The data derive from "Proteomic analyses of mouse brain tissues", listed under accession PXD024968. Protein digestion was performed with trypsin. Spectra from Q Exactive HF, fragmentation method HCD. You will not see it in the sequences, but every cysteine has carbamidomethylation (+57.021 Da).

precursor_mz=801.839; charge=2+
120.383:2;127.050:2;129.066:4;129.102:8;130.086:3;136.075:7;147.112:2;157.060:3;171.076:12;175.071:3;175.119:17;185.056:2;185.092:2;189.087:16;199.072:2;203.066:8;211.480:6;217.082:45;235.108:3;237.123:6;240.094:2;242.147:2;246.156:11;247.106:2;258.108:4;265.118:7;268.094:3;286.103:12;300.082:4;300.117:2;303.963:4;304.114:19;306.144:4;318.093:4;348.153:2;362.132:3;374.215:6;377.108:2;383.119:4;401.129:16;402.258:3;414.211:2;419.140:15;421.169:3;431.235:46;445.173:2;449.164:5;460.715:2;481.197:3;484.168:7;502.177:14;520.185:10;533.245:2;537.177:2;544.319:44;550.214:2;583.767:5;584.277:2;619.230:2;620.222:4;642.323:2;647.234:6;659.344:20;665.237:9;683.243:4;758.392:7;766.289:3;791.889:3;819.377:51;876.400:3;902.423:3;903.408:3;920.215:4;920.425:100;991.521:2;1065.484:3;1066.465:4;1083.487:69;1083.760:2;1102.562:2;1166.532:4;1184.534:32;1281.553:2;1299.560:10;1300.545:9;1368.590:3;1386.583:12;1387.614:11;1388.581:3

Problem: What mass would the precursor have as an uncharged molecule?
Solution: The m/z less the proton mass (1.00728), all multiplied by 2, is 1601.663 Da.

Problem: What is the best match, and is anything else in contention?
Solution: {"TDSDTYTCDIGQAR": "99%"}

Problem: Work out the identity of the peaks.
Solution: {"immonium Y": 136.075, "internal DS-28": 175.071, "y_1": 175.119, "internal DS-18": 185.056, "a_2": 189.087, "b_2-18": 199.072, "internal DS": 203.066, "b_2": 217.082, "internal TY-28": 237.123, "y_2": 246.156, "internal TY-18": 247.106, "internal TY": 265.118, "b_3-18": 286.103, "internal DSD-18": 300.082, "b_3": 304.114, "internal DSD": 318.093, "y_3": 374.215, "b_4-18": 401.129, "y_4-17": 414.211, "b_4": 419.140, "y_4": 431.235, "y_8^2": 460.715, "b_5-18": 502.177, "b_5": 520.185, "y_9-18^2": 533.245, "y_5": 544.319, "y_10-18^2": 583.767, "y_6-17": 642.323, "y_6": 659.344, "b_6-18": 665.237, "b_7-18": 766.289, "y_7": 819.377, "y_8": 920.425, "y_9-18": 1065.484, "y_9-17": 1066.465, "y_9": 1083.487, "y_10-18": 1166.532, "y_10": 1184.534, "y_11-18": 1281.553, "y_11": 1299.560, "y_12-18": 1368.590, "y_12": 1386.583}

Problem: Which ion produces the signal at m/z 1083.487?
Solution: The peak at m/z 1083.487 belongs to y_9, i.e. the last 9 residues (YTCDIGQAR), charge 1+.

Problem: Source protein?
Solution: Obscurin (Obscn, A2AAJ9), residues 3412 to 3425.